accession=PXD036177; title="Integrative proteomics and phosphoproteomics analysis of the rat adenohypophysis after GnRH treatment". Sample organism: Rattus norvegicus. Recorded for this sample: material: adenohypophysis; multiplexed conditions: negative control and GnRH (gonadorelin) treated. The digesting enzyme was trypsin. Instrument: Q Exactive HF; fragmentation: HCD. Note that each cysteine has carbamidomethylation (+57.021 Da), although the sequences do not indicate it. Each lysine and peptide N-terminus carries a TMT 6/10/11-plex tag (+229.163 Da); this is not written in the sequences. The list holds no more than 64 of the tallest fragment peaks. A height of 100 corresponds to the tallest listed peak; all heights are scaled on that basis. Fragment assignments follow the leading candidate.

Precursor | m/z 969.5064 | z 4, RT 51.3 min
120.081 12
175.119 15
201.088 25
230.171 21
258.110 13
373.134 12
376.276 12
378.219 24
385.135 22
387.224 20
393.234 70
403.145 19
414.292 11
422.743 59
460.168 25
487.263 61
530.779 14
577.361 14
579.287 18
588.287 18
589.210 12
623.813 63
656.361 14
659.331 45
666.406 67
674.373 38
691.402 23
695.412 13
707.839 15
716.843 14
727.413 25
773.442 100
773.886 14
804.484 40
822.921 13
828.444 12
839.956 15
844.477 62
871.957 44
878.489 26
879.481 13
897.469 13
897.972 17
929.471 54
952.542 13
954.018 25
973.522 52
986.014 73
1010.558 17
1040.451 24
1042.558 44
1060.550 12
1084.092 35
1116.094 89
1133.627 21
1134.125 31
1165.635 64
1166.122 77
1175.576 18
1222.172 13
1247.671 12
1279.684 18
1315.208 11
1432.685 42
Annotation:
175.119 y(1) +R
666.406 y(6)
878.489 y(8) +PD
727.413 y(11)++ +AM[+15.9949]K
828.444 y(13)++ +SD
871.957 y(14)++ +S
929.471 y(15)++ +D
986.014 y(16)++ +I
1042.558 y(17)++ +L
1116.094 y(18)++ +F
1165.635 y(19)++ +V
1222.172 y(20)++ +I
1279.684 y(21)++ +D
1315.208 y(22)++ +A
822.921 y(29)++++
393.234 b(1) +Y
674.373 b(4) +PPS
773.442 b(5) +V
844.477 b(6) +A
973.522 b(7) +E
1060.550 b(8) +S
1175.576 b(9) +D
1432.685 b(12) +AAD
695.412 y(11)-CH4SO++
839.956 y(14)-CH4SO++
897.469 y(15)-CH4SO++
954.018 y(16)-CH4SO++
1010.558 y(17)-CH4SO++
1084.092 y(18)-CH4SO++
1133.627 y(19)-CH4SO++
656.361 b(4)-H2O
201.088 internal-AE
258.110 internal-DAA
373.134 internal-DAAD
403.145 internal-AESD
120.081 immonium F
230.171 tag ion
897.972 y(15)-CH4SO++ iso1
1134.125 y(19)-CH4SO++ iso1
Proposed sequence: YPPSVAESDAADIVFLIDSSDAM[+15.9949]KPDGIAHIR
Assignment confidence: high, 99%
Mods: oxidation on M23
Calculated monoisotopic mass: 3873.9865 Da
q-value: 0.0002
Neutral mass: 3873.996 Da
Order not shown by the fragments: S20-D21, A22-K24, P25-D26, G27-I31